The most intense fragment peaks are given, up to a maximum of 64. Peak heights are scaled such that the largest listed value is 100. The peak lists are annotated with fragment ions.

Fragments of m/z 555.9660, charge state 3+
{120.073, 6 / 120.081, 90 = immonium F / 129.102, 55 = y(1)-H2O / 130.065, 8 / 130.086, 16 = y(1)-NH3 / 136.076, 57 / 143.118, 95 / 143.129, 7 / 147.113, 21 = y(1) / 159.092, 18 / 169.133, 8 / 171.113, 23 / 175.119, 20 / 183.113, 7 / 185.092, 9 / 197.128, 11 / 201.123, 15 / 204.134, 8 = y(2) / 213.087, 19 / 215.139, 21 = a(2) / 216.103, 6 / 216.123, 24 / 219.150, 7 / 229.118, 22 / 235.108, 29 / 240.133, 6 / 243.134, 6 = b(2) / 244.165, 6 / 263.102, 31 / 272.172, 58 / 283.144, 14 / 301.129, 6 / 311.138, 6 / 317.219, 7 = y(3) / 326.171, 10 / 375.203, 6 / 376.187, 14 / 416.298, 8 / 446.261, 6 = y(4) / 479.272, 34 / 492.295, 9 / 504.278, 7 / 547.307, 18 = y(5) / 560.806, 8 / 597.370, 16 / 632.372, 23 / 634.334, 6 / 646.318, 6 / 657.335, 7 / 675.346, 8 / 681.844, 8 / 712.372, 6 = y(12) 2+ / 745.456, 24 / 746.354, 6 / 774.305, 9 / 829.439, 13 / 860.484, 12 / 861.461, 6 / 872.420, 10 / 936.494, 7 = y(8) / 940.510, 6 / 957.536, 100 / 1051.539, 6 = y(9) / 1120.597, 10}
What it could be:
1) EIMLKDFEITELGK, 99%
Formula: C75H124N16O24S
Mass error: +4.0 ppm
Share of listed intensity explained: 23%
Bonds covered: 8 of 13
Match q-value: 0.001
Source protein: Skin secretory protein xP2-like isoform X1 (LOC103514141, A0A1S3D9I6)
Residues whose order the peaks leave open: E1-I2, M3-K5, F7-I9

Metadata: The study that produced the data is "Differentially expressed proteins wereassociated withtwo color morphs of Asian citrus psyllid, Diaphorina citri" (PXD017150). Source species: Diaphorina citri. Whole psyllids cryoground, TCA/acetone precipitation, urea/TEAB resuspension, DTT reduction, MMTS alkylation, trypsin digestion, MCX SPE cleanup; LC-MS/MS on a Q Exactive. The proteins had been digested by trypsin. The data come from Q Exactive.